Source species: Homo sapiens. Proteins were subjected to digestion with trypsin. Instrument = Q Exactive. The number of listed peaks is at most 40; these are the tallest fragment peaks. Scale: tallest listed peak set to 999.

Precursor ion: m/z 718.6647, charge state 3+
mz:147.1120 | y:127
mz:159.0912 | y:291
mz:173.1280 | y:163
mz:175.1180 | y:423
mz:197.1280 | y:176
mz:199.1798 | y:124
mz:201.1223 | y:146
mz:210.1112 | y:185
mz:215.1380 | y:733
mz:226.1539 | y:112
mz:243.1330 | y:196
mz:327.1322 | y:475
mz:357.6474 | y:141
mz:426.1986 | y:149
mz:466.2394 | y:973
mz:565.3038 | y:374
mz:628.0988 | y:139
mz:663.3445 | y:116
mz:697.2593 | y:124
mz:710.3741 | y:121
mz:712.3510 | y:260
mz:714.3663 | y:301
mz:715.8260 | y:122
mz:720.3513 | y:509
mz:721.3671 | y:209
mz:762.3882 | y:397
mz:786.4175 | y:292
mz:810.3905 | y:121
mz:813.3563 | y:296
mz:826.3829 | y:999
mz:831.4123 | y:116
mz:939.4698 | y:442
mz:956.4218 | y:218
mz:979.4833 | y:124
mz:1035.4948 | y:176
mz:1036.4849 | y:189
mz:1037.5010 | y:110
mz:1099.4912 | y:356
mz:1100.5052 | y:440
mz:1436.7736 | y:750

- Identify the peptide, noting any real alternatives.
  1) EIPGVC(cam)ENGVC(cam)INM(ox)VGSFR	confident, 99%

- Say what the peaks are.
    826.38 y7
  466.24 y4
  215.14 a2
  939.47 y8
  175.12 y1
  762.39 y7-CH4SO
  565.30 y5
  1099.49 y9
  712.35 y6
  956.42 b9
  243.13 b2
  1035.49 y9-CH4SO

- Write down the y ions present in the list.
  y1, y4, y5, y6, y7, y8 and y9.